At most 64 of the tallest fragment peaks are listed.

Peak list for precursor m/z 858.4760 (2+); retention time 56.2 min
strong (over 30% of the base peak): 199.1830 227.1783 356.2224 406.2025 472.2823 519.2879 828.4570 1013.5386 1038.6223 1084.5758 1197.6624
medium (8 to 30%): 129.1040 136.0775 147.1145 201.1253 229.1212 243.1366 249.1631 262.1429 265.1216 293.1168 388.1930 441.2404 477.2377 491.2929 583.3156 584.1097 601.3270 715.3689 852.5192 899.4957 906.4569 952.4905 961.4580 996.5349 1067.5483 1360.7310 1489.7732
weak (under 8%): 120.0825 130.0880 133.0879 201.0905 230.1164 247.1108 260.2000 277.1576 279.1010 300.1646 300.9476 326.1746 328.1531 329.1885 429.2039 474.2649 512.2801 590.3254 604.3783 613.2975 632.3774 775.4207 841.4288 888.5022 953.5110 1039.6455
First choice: LIEYIANALNEPIDK - 99%
Chemical formula: C78H126N18O25; Matched intensity: 80%; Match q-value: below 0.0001; Neutral mass: 1714.937 Da; Order not fixed by the main ion series: P12-I13
Peak labels: y1-H2O 129.1040, y1-NH3 130.0880, immonium Y 136.0775, y1 147.1145, a2 199.1830, int. ID-CO 201.1253, b2 227.1783, int. ID 229.1212, int. IE 243.1366, int. YI-CO 249.1631, y2 262.1429, int. EY-CO 265.1216, int. YI 277.1576, int. EY 293.1168, int. PID 326.1746, b3 356.2224, int. IEY-H2O 388.1930, int. IEY 406.2025, y4 472.2823, int. EYIA 477.2377, a4 491.2929, b4 519.2879, y5-H2O 583.3156, y11-H2O^2 590.3254, y5 601.3270, a5 604.3783, b5 632.3774, y6 715.3689, y7 828.4570, b8 888.5022, y8 899.4957, y9 1013.5386, y10-NH3 1067.5483, y10 1084.5758, y11 1197.6624, y12 1360.7310, y13 1489.7732

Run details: Experimental condition: material: bacterial cells; medium: meat simulation medium; time: exponential growth phase. Protease for the digest: trypsin. Fragmentation: HCD; instrument: Q Exactive HF-X.